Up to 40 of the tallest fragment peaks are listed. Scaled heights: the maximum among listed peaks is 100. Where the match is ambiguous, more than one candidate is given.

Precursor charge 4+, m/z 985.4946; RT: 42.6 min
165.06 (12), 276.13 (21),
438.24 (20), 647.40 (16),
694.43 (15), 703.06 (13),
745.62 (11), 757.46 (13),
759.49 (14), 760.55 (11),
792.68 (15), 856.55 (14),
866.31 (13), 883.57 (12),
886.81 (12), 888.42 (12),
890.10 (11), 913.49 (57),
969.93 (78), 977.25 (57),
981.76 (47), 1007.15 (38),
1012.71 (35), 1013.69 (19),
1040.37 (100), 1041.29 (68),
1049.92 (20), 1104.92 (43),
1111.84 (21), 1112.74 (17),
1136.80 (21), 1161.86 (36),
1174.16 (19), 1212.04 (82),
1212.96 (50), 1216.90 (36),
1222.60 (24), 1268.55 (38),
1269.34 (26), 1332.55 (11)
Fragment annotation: 276.13 = b2, 438.24 = y4, 647.40 = b5, 703.06 = b11++, 757.46 = y6, 759.49 = b12++, 856.55 = y7, 866.31 = b14++, 886.81 = b21+++, 913.49 = y8, 1012.71 = y9, 1013.69 = y9 isotope, 1040.37 = y18++, 1104.92 = y19++, 1111.84 = y10, 1112.74 = y10 isotope, 1212.04 = y21++, 1268.55 = y22++, 1332.55 = y23++
Match: M[Oxidation]QQENM[Oxidation]KPQEQLTLEPYERDHAVVVGVYRPPPK, 90%
Modifications: oxidation on M1 and oxidation on M6
Error: +1.0 ppm
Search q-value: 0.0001
Order not shown by the fragments: M1-Q2, Q3-N5, M6-E10, T13-L14, P16-H21, A22-V23, Y28-R29, P30-K33

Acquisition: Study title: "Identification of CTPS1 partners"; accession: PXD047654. The specimen is from Homo sapiens. Experimental condition: strain: HEK293T; material: cells; extract: GFP-Trap immunoprecipitate, on-bead tryptic digest. Cleavage enzyme: trypsin. Data were collected with HCD fragmentation on Orbitrap Fusion. Expect fragment mass errors of up to 0.5 m/z.